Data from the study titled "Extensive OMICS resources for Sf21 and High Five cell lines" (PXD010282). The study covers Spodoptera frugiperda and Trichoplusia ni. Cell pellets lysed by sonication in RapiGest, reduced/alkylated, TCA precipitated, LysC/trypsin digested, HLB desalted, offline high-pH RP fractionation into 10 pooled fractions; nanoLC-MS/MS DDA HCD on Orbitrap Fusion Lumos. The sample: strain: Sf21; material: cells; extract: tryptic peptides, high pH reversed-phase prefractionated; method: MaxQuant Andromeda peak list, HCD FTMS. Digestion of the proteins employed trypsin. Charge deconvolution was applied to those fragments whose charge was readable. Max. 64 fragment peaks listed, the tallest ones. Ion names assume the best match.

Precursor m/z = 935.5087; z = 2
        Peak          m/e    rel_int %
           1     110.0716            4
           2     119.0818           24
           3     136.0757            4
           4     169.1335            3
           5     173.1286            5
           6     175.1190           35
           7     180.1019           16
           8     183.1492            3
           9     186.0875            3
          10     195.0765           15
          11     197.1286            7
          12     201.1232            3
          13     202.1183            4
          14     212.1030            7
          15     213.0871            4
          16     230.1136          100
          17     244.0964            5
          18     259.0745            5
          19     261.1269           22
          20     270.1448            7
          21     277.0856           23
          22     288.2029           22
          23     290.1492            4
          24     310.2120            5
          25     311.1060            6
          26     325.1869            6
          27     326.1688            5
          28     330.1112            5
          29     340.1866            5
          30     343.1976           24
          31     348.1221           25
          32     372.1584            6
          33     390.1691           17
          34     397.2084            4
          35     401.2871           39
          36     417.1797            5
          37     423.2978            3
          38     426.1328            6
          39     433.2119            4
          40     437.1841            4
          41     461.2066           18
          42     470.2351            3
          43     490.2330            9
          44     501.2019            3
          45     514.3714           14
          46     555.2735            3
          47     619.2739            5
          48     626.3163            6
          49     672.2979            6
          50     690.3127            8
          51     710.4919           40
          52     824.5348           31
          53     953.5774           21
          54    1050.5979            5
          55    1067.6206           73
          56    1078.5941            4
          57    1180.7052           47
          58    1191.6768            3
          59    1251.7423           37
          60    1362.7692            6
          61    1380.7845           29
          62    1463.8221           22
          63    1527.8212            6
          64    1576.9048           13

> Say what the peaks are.
175.1190: y1
288.2029: y2
401.2871: y3
514.3714: y4
710.4919: y6
824.5348: y7
953.5774: y8
1067.6206: y9
1180.7052: y10
1251.7423: y11
1380.7845: y12
1527.8212: y13
230.1136: b2
343.1976: b3
490.2330: b4
619.2739: b5
690.3127: b6
1050.5979: y9-NH3
1362.7692: y12-H2O
1463.8221: y13-CH4SO
1576.9048: y14-CH4SO
212.1030: b2-H2O
213.0871: b2-NH3
325.1869: b3-H2O
326.1688: b3-NH3
555.2735: b5-CH4SO
626.3163: b6-CH4SO
672.2979: b6-H2O
202.1183: a2
169.1335: internal-PV-CO
197.1286: internal-PV
259.0745: internal-M[Oxidation]E-H2O
261.1269: internal-IM[Oxidation]
277.0856: internal-M[Oxidation]E
310.2120: internal-PVI
330.1112: internal-M[Oxidation]EA-H2O
348.1221: internal-M[Oxidation]EA
372.1584: internal-IM[Oxidation]E-H2O
390.1691: internal-IM[Oxidation]E
423.2978: internal-PVII
461.2066: internal-IM[Oxidation]EA

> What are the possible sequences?
TQIM[Oxidation]EAINENPVIIIR, 99%

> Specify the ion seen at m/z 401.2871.
Peak at m/z 401.2871, assigned y3: the last 3 residues (IIR), charge 1+.

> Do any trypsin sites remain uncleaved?
No site was missed.